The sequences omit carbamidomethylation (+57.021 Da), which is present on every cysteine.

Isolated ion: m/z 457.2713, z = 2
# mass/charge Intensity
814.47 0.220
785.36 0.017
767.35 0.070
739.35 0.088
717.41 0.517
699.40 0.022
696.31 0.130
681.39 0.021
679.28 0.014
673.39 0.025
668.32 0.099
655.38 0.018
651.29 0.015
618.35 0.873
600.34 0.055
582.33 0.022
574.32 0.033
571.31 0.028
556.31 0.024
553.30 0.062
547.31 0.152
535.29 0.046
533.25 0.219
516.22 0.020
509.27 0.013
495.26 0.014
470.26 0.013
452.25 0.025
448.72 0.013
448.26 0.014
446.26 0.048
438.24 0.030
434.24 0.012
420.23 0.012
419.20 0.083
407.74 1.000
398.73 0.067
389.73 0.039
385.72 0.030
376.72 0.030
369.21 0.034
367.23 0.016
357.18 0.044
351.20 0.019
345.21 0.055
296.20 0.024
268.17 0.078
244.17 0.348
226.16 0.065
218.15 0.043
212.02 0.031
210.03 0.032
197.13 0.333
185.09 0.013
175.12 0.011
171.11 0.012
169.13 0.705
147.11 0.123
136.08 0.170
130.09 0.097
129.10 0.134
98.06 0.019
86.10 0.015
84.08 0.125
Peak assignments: y1+ 147.11 | y2+ 244.17 | y3+ 345.21 | y4+ 446.26 | y5+ 547.31 | y6+ 618.35 | y7+ 717.41 | y8+ 814.47 | y8++ 407.74 | b2+ 197.13 | b3+ 296.20 | b4+ 367.23 | y1-H2O+ 129.10 | y1-NH3+ 130.09 | y2-H2O+ 226.16 | y6-H2O+ 600.34 | y7-H2O+ 699.40 | y8-H2O++ 398.73 | a2+ 169.13 | int(VA) 171.11 | int(PVA) 268.17 | int(PVAT) 369.21 | int(PVATT) 470.26 | int(PVATTT) 571.31 | imm(K-NH3) 84.08
Proposed peptide: VPVATTTPK [firm]
Modified residues: none
Formula: C41H72N10O13
Calculated monoisotopic mass: 912.5280 Da
Mass error: +0.0 ppm
Bonds covered: 8 of 8
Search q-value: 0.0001
Protein match: K(+) efflux antiporter 3 (KIW84_072687, A0A9D4VLY1)
Location: 718-726
Protein's organism: Pisum sativum
Measured neutral mass: 912.528 Da
Probable co-eluting peptide: RFDNYAK/2 at m/z 457.23, with y2+ 218.15 | b3+ 419.20 | y4+ 495.26 | b4+ 533.25 | b5+ 696.31 | b6+ 767.35

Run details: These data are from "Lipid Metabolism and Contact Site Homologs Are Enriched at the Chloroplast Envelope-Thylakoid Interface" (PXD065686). Biological source: Lathyrus oleraceus. The sample: material: chloroplast membrane fraction; extract: sucrose gradient membrane fraction, in-gel tryptic digest. Enzyme: trypsin. Acquisition was done on Orbitrap Eclipse.